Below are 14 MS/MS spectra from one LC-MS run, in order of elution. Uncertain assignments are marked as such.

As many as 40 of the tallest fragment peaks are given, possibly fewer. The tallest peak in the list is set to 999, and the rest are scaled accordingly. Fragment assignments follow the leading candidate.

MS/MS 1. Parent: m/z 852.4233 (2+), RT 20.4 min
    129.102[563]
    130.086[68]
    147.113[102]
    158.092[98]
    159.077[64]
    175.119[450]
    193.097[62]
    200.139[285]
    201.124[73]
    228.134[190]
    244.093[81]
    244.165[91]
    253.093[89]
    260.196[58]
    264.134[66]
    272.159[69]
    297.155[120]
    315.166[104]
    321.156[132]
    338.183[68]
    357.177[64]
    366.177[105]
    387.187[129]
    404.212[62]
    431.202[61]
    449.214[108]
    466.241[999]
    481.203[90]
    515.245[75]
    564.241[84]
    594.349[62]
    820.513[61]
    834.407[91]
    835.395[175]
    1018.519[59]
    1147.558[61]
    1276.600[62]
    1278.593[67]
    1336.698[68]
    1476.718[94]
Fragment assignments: 129.102 a1+, 130.086 y1-NH3+, 147.113 y1+, 159.077 int(AS), 200.139 a2+, 201.124 int(SL), 228.134 b2+, 244.093 int(QD), 260.196 y2+, 272.159 int(ASL), 297.155 b3-H2O+, 315.166 b3+, 357.177 int(QDL), 466.241 y8++, 1018.519 y9+, 1147.558 y10+, 1276.600 y11+, 1476.718 y13+
Assignment: (cam)-VASLEESEGNKQDLK
Conf.: 65%

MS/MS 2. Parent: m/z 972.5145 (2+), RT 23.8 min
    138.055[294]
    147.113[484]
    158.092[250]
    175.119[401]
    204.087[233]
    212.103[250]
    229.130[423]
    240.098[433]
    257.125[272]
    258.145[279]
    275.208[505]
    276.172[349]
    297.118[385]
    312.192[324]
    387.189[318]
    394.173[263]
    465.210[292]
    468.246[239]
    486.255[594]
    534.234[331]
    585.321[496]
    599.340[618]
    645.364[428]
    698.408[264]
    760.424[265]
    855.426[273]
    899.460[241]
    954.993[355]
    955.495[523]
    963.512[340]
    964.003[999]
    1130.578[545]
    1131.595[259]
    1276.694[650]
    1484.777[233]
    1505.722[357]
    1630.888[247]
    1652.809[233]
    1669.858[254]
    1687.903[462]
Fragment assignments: none
Assignment: unknown

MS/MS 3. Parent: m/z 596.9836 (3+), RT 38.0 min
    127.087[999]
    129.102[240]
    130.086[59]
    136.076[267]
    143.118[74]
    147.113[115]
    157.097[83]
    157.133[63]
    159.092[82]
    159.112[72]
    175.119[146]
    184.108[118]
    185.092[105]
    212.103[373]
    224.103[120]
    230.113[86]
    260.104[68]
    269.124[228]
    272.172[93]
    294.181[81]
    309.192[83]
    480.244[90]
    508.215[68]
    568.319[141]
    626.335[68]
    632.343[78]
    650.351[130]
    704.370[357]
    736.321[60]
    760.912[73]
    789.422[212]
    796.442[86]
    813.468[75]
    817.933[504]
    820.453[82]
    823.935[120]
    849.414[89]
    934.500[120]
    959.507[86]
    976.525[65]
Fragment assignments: 136.076 imm(Y), 159.092 imm(W), 175.119 y1+, 184.108 a2+, 212.103 b2+, 269.124 b3+, 704.370 y10++, 760.912 y11++, 789.422 y12++
Assignment: NPGLWLE(cam)SVRLEYR
Conf.: 20%
Lower-ranked matches: NPGLWLESVRLE(cam)YR (confidence 20%)
Too few site-determining ions to place the modification firmly.

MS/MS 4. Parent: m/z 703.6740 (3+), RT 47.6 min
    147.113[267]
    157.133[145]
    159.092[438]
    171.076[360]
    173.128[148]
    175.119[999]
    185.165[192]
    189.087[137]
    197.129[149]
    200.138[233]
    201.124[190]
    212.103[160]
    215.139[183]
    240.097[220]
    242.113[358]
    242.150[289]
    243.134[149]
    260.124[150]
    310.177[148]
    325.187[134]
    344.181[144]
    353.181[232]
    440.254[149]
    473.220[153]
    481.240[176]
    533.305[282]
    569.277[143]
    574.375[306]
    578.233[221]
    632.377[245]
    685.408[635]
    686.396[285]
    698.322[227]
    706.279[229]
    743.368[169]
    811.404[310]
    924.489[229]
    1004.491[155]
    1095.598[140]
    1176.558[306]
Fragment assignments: 159.092 imm(W), 171.076 b2-H2O+, 175.119 y1+, 189.087 b2+, 242.113 b3-H2O+, 260.124 b3+, 533.305 y5+, 632.377 y6+, 1004.491 y18++, 1176.558 y10+
Assignment: TSALSDETKN(deam)NWEVSALSR
Conf.: 50%
Lower-ranked matches: TSALSDETKNN(deam)WEVSALSR (confidence 40%)
Too few site-determining ions to place the modification firmly.

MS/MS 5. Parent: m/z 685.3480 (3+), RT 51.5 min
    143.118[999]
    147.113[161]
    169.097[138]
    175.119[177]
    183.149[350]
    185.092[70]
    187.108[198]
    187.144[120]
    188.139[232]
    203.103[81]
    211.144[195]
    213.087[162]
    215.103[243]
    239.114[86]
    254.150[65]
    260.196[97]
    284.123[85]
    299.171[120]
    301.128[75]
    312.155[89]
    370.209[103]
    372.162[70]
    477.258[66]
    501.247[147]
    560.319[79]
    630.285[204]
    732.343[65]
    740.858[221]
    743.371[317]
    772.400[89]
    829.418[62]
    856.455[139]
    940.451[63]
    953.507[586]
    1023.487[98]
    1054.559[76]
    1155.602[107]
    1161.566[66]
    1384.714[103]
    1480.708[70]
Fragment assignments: 143.118 a1+, 175.119 y1+, 183.149 int(PL-CO), 185.092 int(TT-H2O), 203.103 int(TT), 211.144 int(PL), 239.114 int(HT), 299.171 b2+, 301.128 int(YH), 370.209 b3+, 477.258 y7++, 501.247 y3+, 630.285 y4+, 743.371 y5+, 856.455 y6+, 940.451 b15++, 953.507 y7+, 1054.559 y8+, 1155.602 y9+, 1384.714 y11+
Assignment: (cam)-LQAYHTQTTPLIEYYR
Conf.: 75%

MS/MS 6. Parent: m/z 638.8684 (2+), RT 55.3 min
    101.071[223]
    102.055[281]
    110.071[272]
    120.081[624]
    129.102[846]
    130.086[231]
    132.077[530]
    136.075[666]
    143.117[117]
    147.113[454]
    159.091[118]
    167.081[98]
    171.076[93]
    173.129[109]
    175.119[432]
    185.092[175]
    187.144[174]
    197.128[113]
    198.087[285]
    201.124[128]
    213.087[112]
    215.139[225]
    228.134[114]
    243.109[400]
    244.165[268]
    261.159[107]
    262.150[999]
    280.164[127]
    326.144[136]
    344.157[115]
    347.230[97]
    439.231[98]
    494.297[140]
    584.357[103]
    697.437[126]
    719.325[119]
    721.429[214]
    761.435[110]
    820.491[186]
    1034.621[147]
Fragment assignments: 101.071 imm(Q), 120.081 imm(F), 129.102 y1-H2O+, 130.086 y1-NH3+, 147.113 y1+, 243.109 b2+, 326.144 b3-H2O+, 344.157 b3+, 347.230 y3+, 439.231 b4-H2O+, 494.297 y4+, 721.429 y6+, 820.491 y7+, 1034.621 y9+
Assignment: (cam)-GQTLVVQFTVK
Conf.: 70%

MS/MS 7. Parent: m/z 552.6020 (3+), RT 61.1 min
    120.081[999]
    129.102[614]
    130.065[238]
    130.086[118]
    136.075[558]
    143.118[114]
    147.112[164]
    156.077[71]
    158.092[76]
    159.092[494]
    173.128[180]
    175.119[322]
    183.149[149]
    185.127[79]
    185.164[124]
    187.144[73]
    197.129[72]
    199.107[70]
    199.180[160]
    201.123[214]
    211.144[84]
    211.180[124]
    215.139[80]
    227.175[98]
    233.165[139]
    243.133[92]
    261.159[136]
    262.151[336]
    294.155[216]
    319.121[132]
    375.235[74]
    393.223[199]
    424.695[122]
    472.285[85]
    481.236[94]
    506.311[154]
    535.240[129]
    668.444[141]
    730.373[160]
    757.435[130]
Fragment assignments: 129.102 a1+, 158.092 y1-NH3+, 159.092 imm(W), 175.119 y1+, 262.151 y2+, 294.155 b2+, 393.223 b3+, 506.311 b4+, 535.240 y5+
Assignment: (cam)-VHVLWWNESADSR
Conf.: 65%
Lower-ranked matches: VH(cam)VLWWNESADSR (confidence 5%)
Too few site-determining ions to place the modification firmly.

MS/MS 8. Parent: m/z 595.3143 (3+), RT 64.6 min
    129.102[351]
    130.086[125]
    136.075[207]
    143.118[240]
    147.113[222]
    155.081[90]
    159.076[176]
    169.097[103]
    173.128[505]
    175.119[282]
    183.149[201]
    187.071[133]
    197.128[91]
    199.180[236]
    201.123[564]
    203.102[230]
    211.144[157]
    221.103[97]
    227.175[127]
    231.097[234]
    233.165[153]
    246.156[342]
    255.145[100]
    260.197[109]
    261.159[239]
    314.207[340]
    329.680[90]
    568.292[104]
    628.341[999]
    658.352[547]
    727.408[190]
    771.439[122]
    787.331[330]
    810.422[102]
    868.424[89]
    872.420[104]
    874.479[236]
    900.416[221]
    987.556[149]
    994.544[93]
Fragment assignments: 175.119 y1+, 246.156 y2+, 329.680 y6++, 658.352 y6+, 771.439 y7+, 787.331 b7+, 872.420 a8+, 900.416 b8+
Assignment: (cam)-RDDGTGQLLLPLSDAR
Conf.: 25%

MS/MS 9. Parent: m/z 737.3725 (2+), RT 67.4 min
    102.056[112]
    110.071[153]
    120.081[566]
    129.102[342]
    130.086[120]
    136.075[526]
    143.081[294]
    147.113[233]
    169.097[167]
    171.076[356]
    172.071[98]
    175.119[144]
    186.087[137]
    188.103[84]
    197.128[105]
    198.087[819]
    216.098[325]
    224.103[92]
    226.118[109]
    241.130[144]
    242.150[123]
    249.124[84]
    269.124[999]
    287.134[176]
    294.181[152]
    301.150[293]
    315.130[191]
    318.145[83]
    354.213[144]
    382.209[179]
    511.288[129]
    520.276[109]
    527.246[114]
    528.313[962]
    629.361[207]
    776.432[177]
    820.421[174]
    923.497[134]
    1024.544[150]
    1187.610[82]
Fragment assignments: 120.081 imm(F), 129.102 y1-H2O+, 130.086 y1-NH3+, 136.075 imm(Y), 147.113 y1+, 172.071 int(GN), 188.103 a2+, 198.087 b2-H2O+, 216.098 b2+, 249.124 int(TF), 269.124 b3-H2O+, 287.134 b3+, 382.209 int(PGNL), 511.288 y5-NH3+, 528.313 y5+, 629.361 y6+, 776.432 y7+, 923.497 y8+, 1024.544 y9+, 1187.610 y10+
Assignment: (cam)-GTAYTFFTPGNLK
Conf.: 70%

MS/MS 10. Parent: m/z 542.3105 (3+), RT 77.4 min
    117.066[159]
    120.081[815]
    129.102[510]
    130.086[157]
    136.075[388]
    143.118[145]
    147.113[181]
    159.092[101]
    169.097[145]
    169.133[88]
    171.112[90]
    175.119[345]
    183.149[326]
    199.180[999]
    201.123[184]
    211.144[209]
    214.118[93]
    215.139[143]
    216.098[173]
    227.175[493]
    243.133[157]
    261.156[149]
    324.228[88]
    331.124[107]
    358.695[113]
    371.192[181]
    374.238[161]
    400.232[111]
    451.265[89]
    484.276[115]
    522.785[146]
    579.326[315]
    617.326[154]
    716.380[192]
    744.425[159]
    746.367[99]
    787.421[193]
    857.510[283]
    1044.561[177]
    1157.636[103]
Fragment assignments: 117.066 a1+, 136.075 imm(Y), 175.119 y1+, 214.118 a2+, 324.228 int(PIL), 358.695 y5++, 451.265 y3+, 522.785 y9++, 579.326 y4+, 716.380 y5+, 787.421 y6+, 1044.561 y9+, 1157.636 y10+
Assignment: (cam)-SPILLGSLAHQIYR
Conf.: 65%

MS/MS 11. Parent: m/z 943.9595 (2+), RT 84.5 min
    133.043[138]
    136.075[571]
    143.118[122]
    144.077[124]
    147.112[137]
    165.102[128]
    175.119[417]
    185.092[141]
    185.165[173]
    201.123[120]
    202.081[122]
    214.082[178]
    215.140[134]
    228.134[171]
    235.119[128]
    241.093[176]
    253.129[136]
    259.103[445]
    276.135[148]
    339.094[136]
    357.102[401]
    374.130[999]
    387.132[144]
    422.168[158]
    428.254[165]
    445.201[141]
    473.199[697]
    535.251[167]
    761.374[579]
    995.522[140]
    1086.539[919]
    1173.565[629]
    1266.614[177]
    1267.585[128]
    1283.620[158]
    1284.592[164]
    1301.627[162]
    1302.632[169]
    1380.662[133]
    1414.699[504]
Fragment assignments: 144.077 a1+, 185.092 int(SP), 241.093 b2-H2O+, 259.103 b2+, 357.102 b3-NH3+, 374.130 b3+, 445.201 a4+, 473.199 b4+, 761.374 y7+, 1086.539 y10+, 1173.565 y11+, 1266.614 b12-H2O+, 1267.585 b12-NH3+, 1283.620 y12-H2O+, 1284.592 b12+, 1301.627 y12+, 1302.632 y12+ 13C, 1414.699 y13+
Assignment: (cam)-NSDVLQSPLDSAARDEL
Conf.: 70%

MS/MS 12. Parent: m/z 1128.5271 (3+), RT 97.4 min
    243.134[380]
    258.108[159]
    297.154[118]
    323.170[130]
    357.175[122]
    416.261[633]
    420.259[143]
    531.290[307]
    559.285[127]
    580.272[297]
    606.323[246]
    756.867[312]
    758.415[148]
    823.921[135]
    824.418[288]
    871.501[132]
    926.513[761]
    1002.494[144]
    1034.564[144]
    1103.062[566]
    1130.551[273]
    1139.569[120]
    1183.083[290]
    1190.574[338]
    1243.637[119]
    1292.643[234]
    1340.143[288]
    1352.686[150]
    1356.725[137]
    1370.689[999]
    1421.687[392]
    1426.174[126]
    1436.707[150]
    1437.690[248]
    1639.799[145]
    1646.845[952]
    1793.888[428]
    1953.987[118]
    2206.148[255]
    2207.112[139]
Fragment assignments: 243.134 b2+, 357.175 int(DLQ), 416.261 y3+, 531.290 y4+, 559.285 int(PAGSVF), 758.415 y6+, 823.921 y13++, 824.418 y13++ 13C, 871.501 y7+, 1034.564 y8+, 1103.062 y19++, 1183.083 y20++, 1292.643 y10+, 1340.143 y23++, 1421.687 y11+, 1426.174 y25++, 1646.845 y13+, 1793.888 y14+
Assignment: LESSDGDGAWC(cam)PAGSVFPKEEEYLQVDLQR via the M+1 peak
Conf.: 90%
Molecular formula: C147H220N38O52S; Calculated mass: 3381.5460 Da; Share of listed intensity explained: 51%

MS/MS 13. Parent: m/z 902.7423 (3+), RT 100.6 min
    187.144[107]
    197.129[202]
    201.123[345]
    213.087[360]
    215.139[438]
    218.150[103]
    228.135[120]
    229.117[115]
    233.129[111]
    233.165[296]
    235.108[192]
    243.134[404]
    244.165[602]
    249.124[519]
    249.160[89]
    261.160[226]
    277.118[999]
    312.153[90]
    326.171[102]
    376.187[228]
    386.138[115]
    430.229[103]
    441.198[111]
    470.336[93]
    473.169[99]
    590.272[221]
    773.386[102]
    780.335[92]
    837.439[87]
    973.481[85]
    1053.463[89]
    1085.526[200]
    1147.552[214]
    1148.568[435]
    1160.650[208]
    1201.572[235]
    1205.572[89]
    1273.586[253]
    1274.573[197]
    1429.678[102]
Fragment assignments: 244.165 y2+, 249.124 a2+, 277.118 b2+, 376.187 b3+, 1053.463 y10+
Assignment: FEVLGWDYFTEQHTFSC(cam)ADGAPK via the M+1 peak
Conf.: 60%

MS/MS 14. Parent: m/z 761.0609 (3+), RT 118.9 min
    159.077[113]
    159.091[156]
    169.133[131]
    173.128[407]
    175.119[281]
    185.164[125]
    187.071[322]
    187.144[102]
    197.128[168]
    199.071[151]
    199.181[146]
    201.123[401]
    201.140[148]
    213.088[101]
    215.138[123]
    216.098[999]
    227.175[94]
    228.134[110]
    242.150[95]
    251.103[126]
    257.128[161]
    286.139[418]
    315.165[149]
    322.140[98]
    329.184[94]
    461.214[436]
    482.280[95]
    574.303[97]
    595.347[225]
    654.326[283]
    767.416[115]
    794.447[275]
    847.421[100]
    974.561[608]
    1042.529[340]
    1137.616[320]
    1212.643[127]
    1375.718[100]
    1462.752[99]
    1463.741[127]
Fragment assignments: 175.119 y1+, 199.071 b2-NH3+, 216.098 b2+, 286.139 int(LGD), 315.165 b3+, 322.140 int(SYA), 482.280 y3+, 654.326 y5+, 767.416 y6+, 1042.529 y8+, 1212.643 y10+, 1375.718 y11+, 1462.752 y12+
Assignment: SQVLDYLSYAVFQLGDLH(cam)R
Conf.: 70%

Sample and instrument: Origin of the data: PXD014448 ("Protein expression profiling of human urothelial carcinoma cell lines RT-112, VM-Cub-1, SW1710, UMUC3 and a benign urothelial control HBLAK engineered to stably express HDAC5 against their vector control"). Source species: Homo sapiens. Conditions of this sample: strain: HBLAK; material: cultured cells; genotype: empty vector control; health: benign urothelial; medium: CnT-Prime epithelial culture medium. The proteins had been digested by trypsin. Precursors were fragmented using HCD; instrument: Q Exactive.